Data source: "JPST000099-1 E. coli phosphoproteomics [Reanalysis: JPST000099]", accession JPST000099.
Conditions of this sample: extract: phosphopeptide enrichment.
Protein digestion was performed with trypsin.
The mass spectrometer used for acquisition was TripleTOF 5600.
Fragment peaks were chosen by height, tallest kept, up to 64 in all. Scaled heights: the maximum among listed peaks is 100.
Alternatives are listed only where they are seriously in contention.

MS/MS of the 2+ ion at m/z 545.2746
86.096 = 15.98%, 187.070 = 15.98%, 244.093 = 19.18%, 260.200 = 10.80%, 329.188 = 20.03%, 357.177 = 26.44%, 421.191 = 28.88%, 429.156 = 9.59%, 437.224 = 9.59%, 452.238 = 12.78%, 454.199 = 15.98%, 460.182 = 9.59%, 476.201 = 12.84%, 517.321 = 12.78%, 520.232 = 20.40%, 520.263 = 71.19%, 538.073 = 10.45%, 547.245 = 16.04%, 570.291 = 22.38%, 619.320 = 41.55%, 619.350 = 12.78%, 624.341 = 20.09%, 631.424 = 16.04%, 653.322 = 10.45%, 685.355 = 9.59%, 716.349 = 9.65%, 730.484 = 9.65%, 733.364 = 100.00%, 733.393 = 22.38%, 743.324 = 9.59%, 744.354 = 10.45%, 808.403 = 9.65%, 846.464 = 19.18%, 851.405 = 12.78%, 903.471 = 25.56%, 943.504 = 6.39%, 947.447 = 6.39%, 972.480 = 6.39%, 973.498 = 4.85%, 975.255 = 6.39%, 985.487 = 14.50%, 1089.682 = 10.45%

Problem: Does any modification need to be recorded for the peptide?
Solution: No.

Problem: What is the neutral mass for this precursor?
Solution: 1088.535 Da [(m/z − 1.00728) × 2].

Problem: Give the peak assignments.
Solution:
- y3+, 421.191
- y4+, 520.263
- y5+, 619.320
- y6+, 733.364
- y7+, 846.464
- y8+, 903.471
- y8++, 452.238
- b2+, 187.070
- b3+, 244.093
- b4+, 357.177
- b6+, 570.291
- y6-NH3+, 716.349
- b5-NH3+, 454.199
- Imm-L/I, 86.096

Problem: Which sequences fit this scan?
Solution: DAGLNVVMDR (confidence 99%)

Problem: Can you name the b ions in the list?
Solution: b2, b3, b4 and b6.

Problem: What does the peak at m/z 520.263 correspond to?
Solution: That peak, m/z 520.263, is y4+: the last 4 residues (VMDR), charge 1+.

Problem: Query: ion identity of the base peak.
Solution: m/z 733.364 is due to y6+, that is, the last 6 residues (NVVMDR), charge 1+.

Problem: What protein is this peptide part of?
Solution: Uncharacterized protein YccU (yccU, P75874), residues 115 to 124.